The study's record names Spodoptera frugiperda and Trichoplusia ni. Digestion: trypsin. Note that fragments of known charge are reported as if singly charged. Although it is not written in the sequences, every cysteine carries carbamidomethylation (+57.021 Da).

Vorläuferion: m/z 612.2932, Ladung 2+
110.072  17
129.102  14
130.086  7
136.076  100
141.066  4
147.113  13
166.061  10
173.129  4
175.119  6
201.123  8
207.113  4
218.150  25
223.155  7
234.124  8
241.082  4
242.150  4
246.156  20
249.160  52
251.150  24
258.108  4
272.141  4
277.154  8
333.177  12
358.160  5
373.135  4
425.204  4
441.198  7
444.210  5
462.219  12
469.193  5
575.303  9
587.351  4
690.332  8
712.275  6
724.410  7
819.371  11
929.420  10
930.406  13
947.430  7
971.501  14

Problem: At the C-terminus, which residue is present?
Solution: Lysine [K].

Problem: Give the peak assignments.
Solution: 147.113 is y1; 218.150 is y2; 333.177 is y3; 462.219 is y4; 575.303 is y5; 690.332 is y6; 819.371 is y7; 947.430 is y8; 277.154 is b2; 129.102 is y1-H2O; 130.086 is y1-NH3; 201.123 is y2-NH3; 444.210 is y4-H2O; 929.420 is y8-H2O; 930.406 is y8-NH3; 249.160 is a2; 242.150 is internal LQ; 258.108 is internal QE; 358.160 is internal EDI; 373.135 is internal QED; 136.076 is Y immonium

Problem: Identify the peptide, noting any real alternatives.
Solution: YLQEDIEDAK
Confidence: secure, 99%

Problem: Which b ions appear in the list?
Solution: b2.

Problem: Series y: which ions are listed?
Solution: y1, y2, y3, y4, y5, y6, y7 and y8.

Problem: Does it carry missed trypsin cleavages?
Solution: Missed sites: 0.